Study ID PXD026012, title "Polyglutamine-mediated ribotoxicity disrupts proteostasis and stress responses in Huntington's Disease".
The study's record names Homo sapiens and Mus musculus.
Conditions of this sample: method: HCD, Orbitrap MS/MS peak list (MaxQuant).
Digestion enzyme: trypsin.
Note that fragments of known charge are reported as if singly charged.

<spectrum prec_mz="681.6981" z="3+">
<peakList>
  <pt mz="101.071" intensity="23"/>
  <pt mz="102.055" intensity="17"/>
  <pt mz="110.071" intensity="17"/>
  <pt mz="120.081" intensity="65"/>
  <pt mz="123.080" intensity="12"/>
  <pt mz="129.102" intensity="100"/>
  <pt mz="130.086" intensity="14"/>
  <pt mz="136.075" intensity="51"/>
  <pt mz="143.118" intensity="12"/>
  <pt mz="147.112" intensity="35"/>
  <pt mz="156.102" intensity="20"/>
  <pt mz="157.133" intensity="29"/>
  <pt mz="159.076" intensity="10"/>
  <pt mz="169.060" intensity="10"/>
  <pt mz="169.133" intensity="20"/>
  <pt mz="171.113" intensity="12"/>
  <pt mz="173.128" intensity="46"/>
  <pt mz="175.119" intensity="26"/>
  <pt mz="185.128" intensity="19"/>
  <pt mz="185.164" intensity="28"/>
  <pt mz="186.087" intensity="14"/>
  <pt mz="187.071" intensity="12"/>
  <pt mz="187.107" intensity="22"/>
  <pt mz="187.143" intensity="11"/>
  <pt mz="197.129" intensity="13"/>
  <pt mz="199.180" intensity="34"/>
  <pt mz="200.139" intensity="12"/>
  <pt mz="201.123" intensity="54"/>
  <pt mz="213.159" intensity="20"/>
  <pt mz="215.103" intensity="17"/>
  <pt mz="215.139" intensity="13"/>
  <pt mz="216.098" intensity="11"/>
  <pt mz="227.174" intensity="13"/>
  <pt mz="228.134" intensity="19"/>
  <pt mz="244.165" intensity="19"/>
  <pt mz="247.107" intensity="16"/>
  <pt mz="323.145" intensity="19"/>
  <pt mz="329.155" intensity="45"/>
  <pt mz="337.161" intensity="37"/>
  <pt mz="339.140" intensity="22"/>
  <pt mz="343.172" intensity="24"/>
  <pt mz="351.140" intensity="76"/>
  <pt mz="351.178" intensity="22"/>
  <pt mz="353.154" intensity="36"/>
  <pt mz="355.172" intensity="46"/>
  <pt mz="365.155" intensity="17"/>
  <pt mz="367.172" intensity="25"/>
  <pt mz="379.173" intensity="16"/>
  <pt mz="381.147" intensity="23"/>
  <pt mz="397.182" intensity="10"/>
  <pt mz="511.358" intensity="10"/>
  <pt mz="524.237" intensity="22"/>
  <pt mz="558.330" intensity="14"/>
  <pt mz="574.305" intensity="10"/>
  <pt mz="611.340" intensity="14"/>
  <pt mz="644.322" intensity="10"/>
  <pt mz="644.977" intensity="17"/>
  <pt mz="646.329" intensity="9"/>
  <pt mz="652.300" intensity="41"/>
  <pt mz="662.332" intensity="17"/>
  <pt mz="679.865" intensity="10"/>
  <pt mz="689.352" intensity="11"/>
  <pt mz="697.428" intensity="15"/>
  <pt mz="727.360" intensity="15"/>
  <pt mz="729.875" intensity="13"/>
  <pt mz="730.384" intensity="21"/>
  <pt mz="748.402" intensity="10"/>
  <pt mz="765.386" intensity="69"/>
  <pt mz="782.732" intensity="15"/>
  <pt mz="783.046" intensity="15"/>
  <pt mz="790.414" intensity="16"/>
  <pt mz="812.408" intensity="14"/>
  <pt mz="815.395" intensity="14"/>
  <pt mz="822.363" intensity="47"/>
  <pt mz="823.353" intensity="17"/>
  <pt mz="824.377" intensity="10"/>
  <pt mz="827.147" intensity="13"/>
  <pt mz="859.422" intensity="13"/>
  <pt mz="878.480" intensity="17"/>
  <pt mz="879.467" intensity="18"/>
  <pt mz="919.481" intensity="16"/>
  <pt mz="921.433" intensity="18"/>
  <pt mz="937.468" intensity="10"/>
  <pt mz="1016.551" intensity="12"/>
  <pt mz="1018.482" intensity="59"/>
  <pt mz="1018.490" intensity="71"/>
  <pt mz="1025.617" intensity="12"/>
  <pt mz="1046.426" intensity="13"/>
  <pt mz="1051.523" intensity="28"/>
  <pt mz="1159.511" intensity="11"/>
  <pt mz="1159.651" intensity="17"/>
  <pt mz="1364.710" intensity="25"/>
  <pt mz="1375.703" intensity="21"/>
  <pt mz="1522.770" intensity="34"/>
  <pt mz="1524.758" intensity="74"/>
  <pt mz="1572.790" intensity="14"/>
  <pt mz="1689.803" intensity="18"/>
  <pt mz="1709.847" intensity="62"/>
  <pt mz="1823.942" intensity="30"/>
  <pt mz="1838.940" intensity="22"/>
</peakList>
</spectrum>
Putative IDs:
- ADLGKIVLTNPVC[+57.0215]TEVGEK, good, 90%
Molecular formula: C88H151N23O30S | Monoisotopic mass: 2042.0718 Da | Backbone bonds with an ion: 7 of 18
Ions assigned: 102.055 imm. E, 129.102 y1-H2O, 130.086 y1-NH3, 147.112 y1, 159.076 a2, 169.060 b2-H2O, 187.071 b2, 644.322 y6-H2O, 662.332 y6, 697.428 b7, 822.363 y7, 921.433 y8, 1018.490 y9, 1025.617 b10, 1364.710 b13-NH3